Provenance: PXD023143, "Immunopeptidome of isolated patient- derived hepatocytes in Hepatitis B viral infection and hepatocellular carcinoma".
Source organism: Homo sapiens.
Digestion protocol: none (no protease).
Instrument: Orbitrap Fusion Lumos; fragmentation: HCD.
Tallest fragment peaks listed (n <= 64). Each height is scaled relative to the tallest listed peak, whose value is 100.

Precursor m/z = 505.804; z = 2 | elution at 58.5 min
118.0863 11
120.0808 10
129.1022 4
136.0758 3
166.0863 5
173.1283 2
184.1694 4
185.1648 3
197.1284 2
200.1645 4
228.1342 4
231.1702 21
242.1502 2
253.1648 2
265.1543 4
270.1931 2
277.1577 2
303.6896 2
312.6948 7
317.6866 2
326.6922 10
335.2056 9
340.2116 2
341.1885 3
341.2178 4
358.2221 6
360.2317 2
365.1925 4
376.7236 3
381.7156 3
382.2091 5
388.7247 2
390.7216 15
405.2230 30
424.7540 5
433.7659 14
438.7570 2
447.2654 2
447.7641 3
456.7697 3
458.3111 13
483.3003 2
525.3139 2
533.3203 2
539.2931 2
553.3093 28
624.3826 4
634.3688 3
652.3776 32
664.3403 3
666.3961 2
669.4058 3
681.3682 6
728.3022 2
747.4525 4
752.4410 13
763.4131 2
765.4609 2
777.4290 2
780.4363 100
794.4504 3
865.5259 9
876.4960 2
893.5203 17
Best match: LRGPEVQLV
Confidence: 99%
Modified residues: none | Calculated mass: 1009.5920 Da | Backbone bonds with an ion: 5 of 8 | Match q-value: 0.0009 | Measured neutral mass: 1009.593 Da | Order not shown by the fragments: L1-R2, G3-E5
Peak labels: y1 (118.0863) | y2 (231.1702) | b2 (270.1931) | b5 (553.3093) | b5²⁺ (277.1577) | b6 (652.3776) | b6²⁺ (326.6922) | b7 (780.4363) | b7²⁺ (390.7216) | b8 (893.5203) | b8²⁺ (447.2654) | y3-H2O (341.2178) | b2-NH3 (253.1648) | b6-H2O (634.3688) | b6-H2O²⁺ (317.6866) | b7-NH3 (763.4131) | b7-H2O²⁺ (381.7156) | b7-NH3²⁺ (382.2091) | b8-NH3 (876.4960) | a5 (525.3139) | a6 (624.3826) | a7 (752.4410) | a8 (865.5259) | internal VQ (228.1342) | internal QL (242.1502)